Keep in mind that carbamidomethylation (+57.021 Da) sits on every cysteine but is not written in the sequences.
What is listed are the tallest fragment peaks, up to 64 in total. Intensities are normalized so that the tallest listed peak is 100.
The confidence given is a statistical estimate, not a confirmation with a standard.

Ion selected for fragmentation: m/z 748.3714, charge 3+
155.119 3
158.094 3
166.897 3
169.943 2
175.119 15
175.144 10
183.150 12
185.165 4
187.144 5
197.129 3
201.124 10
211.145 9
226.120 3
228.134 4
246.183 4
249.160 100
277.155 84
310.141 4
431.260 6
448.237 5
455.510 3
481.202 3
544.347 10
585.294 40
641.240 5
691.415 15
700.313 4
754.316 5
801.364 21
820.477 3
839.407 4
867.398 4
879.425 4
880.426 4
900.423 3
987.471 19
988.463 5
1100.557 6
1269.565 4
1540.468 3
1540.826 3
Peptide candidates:
1. IYLPPDGNCLLSVTDHCLR, high, 99%
Modified residues: only the fixed ones; Molecular formula: C97H155N27O30S2; Calculated mass: 2242.0875 Da; Explained intensity: 75%; Bond coverage: 9 of 18; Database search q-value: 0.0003; Source protein: Phosphoketolase (SMACR_06396, A0A8S8ZI62); Residues: 575-593; Measured neutral mass: 2242.092 Da
Identified fragments:
175.119  y1 +R
448.237  y3 +CL
585.294  y4 +H
700.313  y5 +D
801.364  y6 +T
900.423  y7 +V
987.471  y8 +S
1100.557  y9 +L
277.155  b2 +IY
158.094  y1-NH3
249.160  a2
183.150  internal LP-CO
201.124  internal LS
211.145  internal LP
310.141  internal PPD
481.202  internal PPDGN
641.240  internal PPDGNC

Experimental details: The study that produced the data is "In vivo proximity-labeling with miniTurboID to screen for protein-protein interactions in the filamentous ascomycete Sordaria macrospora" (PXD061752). The sample was taken from Sordaria macrospora. The sample: material: mycelium, biotin affinity-enriched proteins; medium: Biomalt maize medium. Cleaved with trypsin. Instrument for these spectra: Q Exactive HF. Processing: isotope clusters collapsed and converted to charge 1; other peaks left as measured.